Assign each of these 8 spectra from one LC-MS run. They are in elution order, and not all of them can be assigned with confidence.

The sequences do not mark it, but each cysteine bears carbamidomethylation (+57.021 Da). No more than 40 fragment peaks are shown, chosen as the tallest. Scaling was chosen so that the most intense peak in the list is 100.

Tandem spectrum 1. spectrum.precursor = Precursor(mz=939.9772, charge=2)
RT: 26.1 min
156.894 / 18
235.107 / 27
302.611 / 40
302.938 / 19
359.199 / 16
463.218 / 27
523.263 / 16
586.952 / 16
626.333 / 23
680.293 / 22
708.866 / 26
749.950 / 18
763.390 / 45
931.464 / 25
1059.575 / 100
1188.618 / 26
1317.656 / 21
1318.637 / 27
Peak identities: y5+ = 626.333; y6+ = 763.390; y9+ = 1059.575; y10+ = 1188.618; y11+ = 1317.656; y12++ = 708.866; b2+ = 235.107; b4+ = 463.218; prec-NH3++ = 931.464
Ranked matches:
1) FSLDVEEPAKHSNHLR [0.90]
Elemental formula: C82H127N25O26; Theoretical neutral mass: 1877.9384 Da; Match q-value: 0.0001

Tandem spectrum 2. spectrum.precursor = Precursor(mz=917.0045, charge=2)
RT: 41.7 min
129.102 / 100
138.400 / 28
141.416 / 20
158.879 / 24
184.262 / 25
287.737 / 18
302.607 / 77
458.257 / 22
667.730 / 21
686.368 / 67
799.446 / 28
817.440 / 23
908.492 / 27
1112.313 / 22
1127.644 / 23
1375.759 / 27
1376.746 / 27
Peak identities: y6+ = 686.368; y7+ = 799.446; y10+ = 1127.644; y12+ = 1375.759; b4+ = 458.257; y1-H2O+ = 129.102; prec-NH3++ = 908.492
Ranked matches:
1) SLKETFAEKLPAEIEK [0.90]
Elemental formula: C83H137N19O27; Theoretical neutral mass: 1831.9931 Da; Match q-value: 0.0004

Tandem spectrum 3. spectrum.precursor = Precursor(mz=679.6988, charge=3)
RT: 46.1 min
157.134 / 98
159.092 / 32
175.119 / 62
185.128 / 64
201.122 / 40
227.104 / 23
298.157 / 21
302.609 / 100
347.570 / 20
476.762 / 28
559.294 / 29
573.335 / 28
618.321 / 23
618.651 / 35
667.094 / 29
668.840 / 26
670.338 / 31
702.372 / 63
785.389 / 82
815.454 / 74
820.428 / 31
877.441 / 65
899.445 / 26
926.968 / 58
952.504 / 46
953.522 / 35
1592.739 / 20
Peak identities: y1+ = 175.119; y5+ = 573.335; y6+ = 702.372; y7+ = 815.454; y8+ = 952.504; y8++ = 476.762; y14++ = 877.441; y15++ = 926.968; y15+++ = 618.321; b2+ = 185.128; a2+ = 157.134; W immonium = 159.092; y15+++ 13C = 618.651
Ranked matches:
1) ALVDEWKDKHLEGIVER [0.90]
Elemental formula: C91H145N25O28; Theoretical neutral mass: 2036.0691 Da; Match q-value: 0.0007

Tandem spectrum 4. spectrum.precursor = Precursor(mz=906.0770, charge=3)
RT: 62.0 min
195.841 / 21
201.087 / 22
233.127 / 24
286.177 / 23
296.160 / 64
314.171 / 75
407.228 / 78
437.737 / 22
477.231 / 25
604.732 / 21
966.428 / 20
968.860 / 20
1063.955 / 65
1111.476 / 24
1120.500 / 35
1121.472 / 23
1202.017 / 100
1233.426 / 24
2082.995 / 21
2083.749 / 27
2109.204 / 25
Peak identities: y3+ = 407.228; y20++ = 1063.955; y21++ = 1120.500; b2+ = 201.087; b3+ = 314.171; b4+ = 477.231; b3-H2O+ = 296.160; b21-NH3++ = 1111.476; a3+ = 286.177
Ranked matches:
1) [Acetyl]-ASIYIDEDVGRDDSTANGTESAPYK [0.60]

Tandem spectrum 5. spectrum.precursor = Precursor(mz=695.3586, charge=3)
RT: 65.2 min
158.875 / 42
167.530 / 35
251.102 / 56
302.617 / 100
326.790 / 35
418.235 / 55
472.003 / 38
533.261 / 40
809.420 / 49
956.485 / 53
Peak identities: y4+ = 418.235; y5+ = 533.261; y7+ = 809.420; y8+ = 956.485
Ranked matches:
1) VSKSDLIGNDVFLYDVGSR [0.60]

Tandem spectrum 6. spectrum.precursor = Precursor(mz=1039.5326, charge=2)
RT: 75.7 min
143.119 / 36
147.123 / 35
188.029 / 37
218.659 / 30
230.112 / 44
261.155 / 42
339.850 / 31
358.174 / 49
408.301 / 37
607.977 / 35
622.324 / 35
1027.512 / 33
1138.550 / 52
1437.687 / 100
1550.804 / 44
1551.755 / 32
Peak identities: y2+ = 261.155; y5+ = 622.324; y10+ = 1138.550; y13+ = 1437.687; y14+ = 1550.804; a2+ = 143.119; int TQ = 230.112; int TQQ = 358.174
Ranked matches:
1) AVTQQLGELTMANVDFVNK [0.90]
Elemental formula: C90H148N24O30S; Theoretical neutral mass: 2077.0514 Da; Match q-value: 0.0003

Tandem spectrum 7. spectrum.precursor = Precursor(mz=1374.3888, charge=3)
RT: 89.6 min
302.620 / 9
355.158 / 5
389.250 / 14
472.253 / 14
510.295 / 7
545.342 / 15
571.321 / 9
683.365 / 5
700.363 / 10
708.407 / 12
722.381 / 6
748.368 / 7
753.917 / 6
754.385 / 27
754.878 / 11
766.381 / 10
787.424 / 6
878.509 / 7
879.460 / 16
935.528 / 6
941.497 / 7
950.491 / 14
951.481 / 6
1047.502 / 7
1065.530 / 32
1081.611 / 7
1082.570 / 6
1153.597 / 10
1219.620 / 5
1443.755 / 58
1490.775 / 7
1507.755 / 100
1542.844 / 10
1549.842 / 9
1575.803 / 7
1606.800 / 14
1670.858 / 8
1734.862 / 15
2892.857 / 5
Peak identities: y3+ = 389.250; y5+ = 545.342; y6+ = 708.407; y8+ = 878.509; y9+ = 935.528; y10+ = 1082.570; y11+ = 1153.597; y14+ = 1507.755; y14++ = 754.385; y15+ = 1606.800; y16+ = 1734.862; b7+ = 766.381; b8+ = 879.460; b9+ = 950.491; b10+ = 1065.530; b12+ = 1219.620; y14-CH4SO+ = 1443.755; y14-CH4SO++ = 722.381; b7-H2O+ = 748.368; b10-H2O+ = 1047.502; int PEQ = 355.158; int PIFN = 472.253; int PGILE = 510.295; int PIFNV = 571.321; int PIFNVE = 700.363
Ranked matches:
1) VLYAATM[Oxidation]LADPGILEPIFNVEIQVPEQAM[Oxidation]GGIYGVLTR [0.90]
Elemental formula: C187H298N44O56S2; Theoretical neutral mass: 4120.1265 Da; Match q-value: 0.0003

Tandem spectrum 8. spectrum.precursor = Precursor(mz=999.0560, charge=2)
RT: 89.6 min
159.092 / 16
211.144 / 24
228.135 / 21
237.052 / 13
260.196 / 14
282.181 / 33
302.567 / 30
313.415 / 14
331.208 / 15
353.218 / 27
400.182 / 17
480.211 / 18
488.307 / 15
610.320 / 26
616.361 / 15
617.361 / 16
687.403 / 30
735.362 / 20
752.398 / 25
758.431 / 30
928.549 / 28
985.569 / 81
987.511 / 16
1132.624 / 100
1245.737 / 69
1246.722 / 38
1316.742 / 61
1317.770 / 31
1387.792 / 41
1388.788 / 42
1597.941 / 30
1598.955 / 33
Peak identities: y2+ = 260.196; y4+ = 488.307; y5+ = 616.361; y6+ = 687.403; y7+ = 758.431; y9+ = 928.549; y10+ = 985.569; y11+ = 1132.624; y12+ = 1245.737; y13+ = 1316.742; y14+ = 1387.792; y16+ = 1597.941; b4+ = 400.182; b6+ = 610.320; b8+ = 752.398; b5-NH3+ = 480.211; b8-NH3+ = 735.362; int PL = 211.144; int LN = 228.135; int PLA = 282.181; int PLAA = 353.218; y14+ 13C = 1388.788; y16+ 13C = 1598.955
Ranked matches:
1) GDLNPLAALFGGIAAQEVLK [0.99]
Elemental formula: C91H149N23O27; Theoretical neutral mass: 1996.0993 Da; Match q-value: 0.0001

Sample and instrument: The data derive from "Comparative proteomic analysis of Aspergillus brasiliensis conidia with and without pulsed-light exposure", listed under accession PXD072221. Source species: Aspergillus brasiliensis CBS 101740. Experimental condition: strain: CBS 101740; material: conidia; treatment: untreated control; dose: 0 J/cm2. Digest: trypsin. Instrument: Q Exactive HF.